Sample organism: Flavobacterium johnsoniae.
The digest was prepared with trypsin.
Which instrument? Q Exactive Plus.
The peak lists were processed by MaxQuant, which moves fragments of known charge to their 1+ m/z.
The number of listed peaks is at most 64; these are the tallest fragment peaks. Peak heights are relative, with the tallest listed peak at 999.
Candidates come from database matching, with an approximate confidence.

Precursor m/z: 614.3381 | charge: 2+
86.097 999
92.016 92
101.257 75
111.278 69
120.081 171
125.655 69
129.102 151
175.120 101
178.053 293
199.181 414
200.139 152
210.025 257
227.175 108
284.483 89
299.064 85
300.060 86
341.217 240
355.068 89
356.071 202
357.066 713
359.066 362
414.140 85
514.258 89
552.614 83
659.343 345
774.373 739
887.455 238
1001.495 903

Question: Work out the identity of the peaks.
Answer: 175.12 = y1, 659.34 = y5, 774.37 = y6, 887.46 = y7, 1001.50 = y8, 227.18 = b2, 341.22 = b3, 514.26 = y4-NH3, 199.18 = a2, 86.10 = imm. L/I

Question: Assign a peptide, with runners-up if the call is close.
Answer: LLNIDQLNER
Estimated confidence: secure
Other candidates: none found

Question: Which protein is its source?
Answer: Redoxin (BKM63_20080, A0A1J7C3G7), residues 26 to 35.

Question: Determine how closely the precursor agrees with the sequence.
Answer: We calculate m/z 614.3382, so the error is -0.2 ppm.

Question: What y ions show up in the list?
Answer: y1, y5, y6, y7 and y8.